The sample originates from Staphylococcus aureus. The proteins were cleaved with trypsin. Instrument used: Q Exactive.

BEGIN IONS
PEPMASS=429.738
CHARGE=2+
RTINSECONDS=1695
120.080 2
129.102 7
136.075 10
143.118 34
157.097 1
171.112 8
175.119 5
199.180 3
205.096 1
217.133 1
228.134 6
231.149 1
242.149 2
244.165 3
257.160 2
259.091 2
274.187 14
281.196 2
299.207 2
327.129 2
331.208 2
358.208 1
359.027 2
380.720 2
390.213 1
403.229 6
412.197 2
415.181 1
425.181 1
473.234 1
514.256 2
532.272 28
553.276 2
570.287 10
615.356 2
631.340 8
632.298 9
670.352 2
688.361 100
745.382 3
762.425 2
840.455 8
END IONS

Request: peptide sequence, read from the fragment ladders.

Taking the precursor at m/z 429.738 with its charge of 2+, we get a neutral mass of 857.461 Da.

y ladder from the C-terminus, baseline water + proton = 19.018:
y1 175.119: +156.101 = R
y2 274.187: +99.068 = V
y3 403.229: +129.042 = E
y4 532.272: +129.043 = E
y5 631.340: +99.068 = V
y6 688.361: +57.021 = G
Beyond the last y ion, up to the whole peptide (MH+): 170.11 = a gap that may be A + V, or G + L/I (this step gives no order)

b series (read from the N-terminus; start 1.007, a proton):
b2 171.112: +170.105 = a gap that may be A + V, or G + L/I (this step gives no order)
b3 228.134: +57.022 = G

Result: {170.105}GVEEVR, incomplete where a mass is shown.

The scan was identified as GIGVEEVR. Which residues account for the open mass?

Gap 170.105 -> GI (170.106)
The peptide's calculated mass is 857.461 Da.

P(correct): 99%
Peaks accounted for:
m/z 129.102: int(GV-CO)
m/z 143.118: a2
m/z 157.097: int(GV)
m/z 171.112: b2
m/z 175.119: y1
m/z 228.134: b3
m/z 257.160: y2-NH3
m/z 259.091: int(EE)
m/z 274.187: y2
m/z 403.229: y3
m/z 415.181: int(GVEE)
m/z 514.256: y4-H2O
m/z 532.272: y4
m/z 631.340: y5
m/z 670.352: y6-H2O
m/z 688.361: y6